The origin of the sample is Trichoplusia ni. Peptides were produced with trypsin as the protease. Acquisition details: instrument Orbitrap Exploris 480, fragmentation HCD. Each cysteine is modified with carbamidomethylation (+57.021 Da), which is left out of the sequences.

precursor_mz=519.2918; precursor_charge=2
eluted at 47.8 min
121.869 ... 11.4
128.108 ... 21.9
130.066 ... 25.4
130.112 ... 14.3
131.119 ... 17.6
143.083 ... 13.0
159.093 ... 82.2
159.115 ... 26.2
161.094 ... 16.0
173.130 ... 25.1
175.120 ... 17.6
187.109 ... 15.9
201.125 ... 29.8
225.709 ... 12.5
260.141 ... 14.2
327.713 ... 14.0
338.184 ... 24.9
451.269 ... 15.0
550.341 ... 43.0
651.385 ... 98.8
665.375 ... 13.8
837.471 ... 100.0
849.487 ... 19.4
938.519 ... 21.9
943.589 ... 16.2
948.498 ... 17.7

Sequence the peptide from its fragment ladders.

For the precursor at m/z 519.2918 in charge state 2+, the neutral mass is 1036.569 Da.

y series, C-terminal end first, starting from the mass of water plus a proton (19.018):
y1 175.120: +156.102 = R
y2 338.184: +163.064 = Y
y3 451.269: +113.085 = L/I
y4 550.341: +99.072 = V
y5 651.385: +101.044 = T
y6 837.471: +186.086 = W
y7 938.519: +101.048 = T
The last y ion falls 99.06 short of MH+, which corresponds to V

The peptide matched here is VTWTVLYR; its mass is calculated as 1036.571 Da. Telling L from I takes more than these masses.

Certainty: 0.99
Interpreted peaks: 159.093 -> Imm-W | 173.130 -> a2+ | 175.120 -> y1+ | 201.125 -> b2+ | 338.184 -> y2+ | 451.269 -> y3+ | 550.341 -> y4+ | 651.385 -> y5+ | 837.471 -> y6+ | 938.519 -> y7+